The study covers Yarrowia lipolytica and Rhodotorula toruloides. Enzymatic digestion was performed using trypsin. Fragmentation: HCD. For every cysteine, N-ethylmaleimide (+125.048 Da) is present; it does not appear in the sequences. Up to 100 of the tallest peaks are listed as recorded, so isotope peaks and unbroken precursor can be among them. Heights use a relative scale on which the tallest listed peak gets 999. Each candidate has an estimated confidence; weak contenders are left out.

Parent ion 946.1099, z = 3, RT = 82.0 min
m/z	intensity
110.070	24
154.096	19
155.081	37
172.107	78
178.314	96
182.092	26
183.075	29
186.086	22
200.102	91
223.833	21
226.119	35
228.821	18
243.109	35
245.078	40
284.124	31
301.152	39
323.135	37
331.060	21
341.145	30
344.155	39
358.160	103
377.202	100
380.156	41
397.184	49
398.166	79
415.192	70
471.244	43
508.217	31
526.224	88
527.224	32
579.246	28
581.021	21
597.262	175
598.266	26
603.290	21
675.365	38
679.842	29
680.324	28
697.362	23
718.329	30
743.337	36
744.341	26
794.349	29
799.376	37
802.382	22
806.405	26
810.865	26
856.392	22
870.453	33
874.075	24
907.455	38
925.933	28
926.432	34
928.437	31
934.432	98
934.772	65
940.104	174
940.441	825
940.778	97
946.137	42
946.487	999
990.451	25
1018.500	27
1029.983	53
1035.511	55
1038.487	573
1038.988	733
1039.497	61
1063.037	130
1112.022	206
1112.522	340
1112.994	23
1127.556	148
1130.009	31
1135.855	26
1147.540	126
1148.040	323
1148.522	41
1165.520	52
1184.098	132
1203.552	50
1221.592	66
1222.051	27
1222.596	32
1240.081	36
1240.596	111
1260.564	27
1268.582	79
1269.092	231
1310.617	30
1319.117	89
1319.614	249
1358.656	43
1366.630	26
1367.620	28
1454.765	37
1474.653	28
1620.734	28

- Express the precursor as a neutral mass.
  That works out to 2835.308 Da: (m/z − 1.00728) × 3.

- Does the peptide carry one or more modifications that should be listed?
  None.

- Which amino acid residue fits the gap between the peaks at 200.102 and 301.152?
  A difference of 101.050 is observed; it matches threonine (T), residue mass 101.048.

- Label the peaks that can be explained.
  377.202 (y3 +TEK) | 675.365 (y7) | 806.405 (y8 +M) | 907.455 (y9 +T) | 1035.511 (y10 +Q) | 1221.592 (y11 +W) | 1358.656 (y12 +H) | 1620.734 (y14 +FD) | 810.865 (y14²⁺) | 925.933 (y16²⁺ +MV) | 1038.487 (y18²⁺ +PQ) | 1112.022 (y19²⁺ +F) | 1147.540 (y20²⁺ +A) | 1240.081 (y22²⁺ +GQ) | 1268.582 (y23²⁺ +G) | 1319.117 (y24²⁺ +T) | 200.102 (b2 +QA) | 301.152 (b3 +T) | 415.192 (b5 +GG) | 1018.500 (y10-NH3) | 1029.983 (y18-NH3²⁺) | 1310.617 (y24-NH3²⁺) | 182.092 (b2-H2O) | 183.075 (b2-NH3) | 284.124 (b3-NH3) | 341.145 (b4-NH3) | 397.184 (b5-H2O) | 398.166 (b5-NH3) | 526.224 (b6-NH3) | 597.262 (b7-NH3) | 743.337 (b8-H2O) | 799.376 (b15-H2O²⁺) | 1165.520 (b22-NH3²⁺) | 1222.051 (b23-NH3²⁺) | 172.107 (a2) | 940.104 (prec-H2O³⁺) | 940.441 (prec-NH3³⁺) | 186.086 (GQ internal) | 226.119 (PQ internal) | 243.109 (GGQ internal) | 344.155 (TGGQ internal) | 110.070 (imm(H)) | 527.224 (b6-NH3 iso1) | 598.266 (b7-NH3 iso1) | 744.341 (b8-H2O iso1) | 926.432 (y16²⁺ iso1) | 940.778 (prec-NH3³⁺ iso1) | 1038.988 (y18²⁺ iso1) | 1039.497 (y18²⁺ iso2) | 1112.522 (y19²⁺ iso1) | 1148.040 (y20²⁺ iso1) | 1222.596 (y11 iso1) | 1269.092 (y23²⁺ iso1) | 1319.614 (y24²⁺ iso1)

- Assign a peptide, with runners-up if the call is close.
  1. QATGGQAFPQMVFDHWQTMGGAITEK 99%

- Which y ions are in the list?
  y3, y7, y8, y9, y10, y11, y12, y14, y16, y18, y19, y20, y22, y23 and y24.

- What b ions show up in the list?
  b2, b3 and b5.

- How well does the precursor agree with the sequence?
  Calculated m/z 946.1109 implies an error of -1.1 ppm.